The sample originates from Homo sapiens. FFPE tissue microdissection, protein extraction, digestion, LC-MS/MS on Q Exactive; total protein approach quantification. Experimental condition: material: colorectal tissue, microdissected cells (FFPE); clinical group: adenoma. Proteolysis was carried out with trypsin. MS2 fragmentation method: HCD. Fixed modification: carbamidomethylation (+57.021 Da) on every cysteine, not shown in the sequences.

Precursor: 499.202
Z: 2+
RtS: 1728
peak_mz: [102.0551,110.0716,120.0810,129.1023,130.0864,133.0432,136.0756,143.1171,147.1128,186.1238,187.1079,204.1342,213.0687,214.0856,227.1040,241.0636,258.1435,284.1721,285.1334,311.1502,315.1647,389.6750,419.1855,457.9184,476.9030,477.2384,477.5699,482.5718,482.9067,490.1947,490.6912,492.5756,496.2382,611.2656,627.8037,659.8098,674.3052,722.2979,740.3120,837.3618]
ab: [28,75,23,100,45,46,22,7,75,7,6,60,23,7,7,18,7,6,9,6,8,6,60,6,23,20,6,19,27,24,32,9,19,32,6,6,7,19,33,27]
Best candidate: CPEDYEGK - 99%
Cleavages seen: 6 of 7
Protein match: Protein jagged-1 (JAG1, P78504)
Protein's organism: Homo sapiens
Measured neutral mass: 996.389 Da
Order not shown by the fragments: Y5-E6
Fragment annotation: 129.1023 is y1-H2O, 147.1128 is y1, 204.1342 is y2, 419.1855 is y7 2+, 133.0432 is a1, 130.0864 is y1-NH3, 740.3120 is y6, 611.2656 is y5, 490.6912 is prec-NH3 2+, 102.0551 is imm. E, 837.3618 is y7, 490.1947 is prec-H2O 2+, 136.0756 is imm. Y, 496.2382 is y4, 722.2979 is y6-H2O, 315.1647 is y3-H2O, 186.1238 is y2-H2O, 227.1040 is PE internal, 187.1079 is y2-NH3